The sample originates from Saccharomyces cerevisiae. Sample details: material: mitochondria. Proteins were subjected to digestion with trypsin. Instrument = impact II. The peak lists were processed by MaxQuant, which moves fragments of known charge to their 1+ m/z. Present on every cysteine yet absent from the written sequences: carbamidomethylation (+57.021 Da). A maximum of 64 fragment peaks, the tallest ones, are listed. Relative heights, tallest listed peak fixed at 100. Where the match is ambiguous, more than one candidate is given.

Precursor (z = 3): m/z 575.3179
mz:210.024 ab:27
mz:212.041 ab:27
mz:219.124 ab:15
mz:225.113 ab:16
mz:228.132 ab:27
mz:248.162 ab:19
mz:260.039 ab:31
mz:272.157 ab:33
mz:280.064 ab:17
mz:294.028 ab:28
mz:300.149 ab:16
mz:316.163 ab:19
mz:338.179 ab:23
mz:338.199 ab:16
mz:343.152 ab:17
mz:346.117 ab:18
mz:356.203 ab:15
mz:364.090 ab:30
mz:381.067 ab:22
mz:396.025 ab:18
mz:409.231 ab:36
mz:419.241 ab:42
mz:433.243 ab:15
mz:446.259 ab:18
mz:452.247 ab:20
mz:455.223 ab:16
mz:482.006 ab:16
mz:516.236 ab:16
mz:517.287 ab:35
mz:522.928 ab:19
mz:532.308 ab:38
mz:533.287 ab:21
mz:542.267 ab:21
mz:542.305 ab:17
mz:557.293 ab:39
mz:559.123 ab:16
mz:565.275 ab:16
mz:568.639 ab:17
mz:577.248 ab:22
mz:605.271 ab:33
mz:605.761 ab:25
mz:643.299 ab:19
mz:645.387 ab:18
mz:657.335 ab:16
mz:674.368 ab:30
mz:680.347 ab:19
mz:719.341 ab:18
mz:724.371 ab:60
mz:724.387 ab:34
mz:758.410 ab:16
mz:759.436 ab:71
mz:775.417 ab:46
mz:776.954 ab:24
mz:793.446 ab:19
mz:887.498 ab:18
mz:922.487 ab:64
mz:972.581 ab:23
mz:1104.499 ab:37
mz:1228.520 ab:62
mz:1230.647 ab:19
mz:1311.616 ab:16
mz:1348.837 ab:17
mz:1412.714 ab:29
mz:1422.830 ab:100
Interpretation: VHTPAAFIQNIVANTK (0.99)
Molecular formula: C78H126N22O22 | Mass error: -5.7 ppm | Bonds covered: 8 of 15 | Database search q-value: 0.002 | Precursor neutral mass: 1722.932 Da | Termini: one end was not made by the enzyme | Order not shown by the fragments: V1-T3, P4-F7, A13-N14, T15-K16
Interpreted peaks: {"759.436": "y7", "724.371": "b7", "419.241": "b8++", "532.308": "y5", "338.179": "b3", "248.162": "y2", "887.498": "y8", "645.387": "y6", "219.124": "b2-H2O", "433.243": "y4"}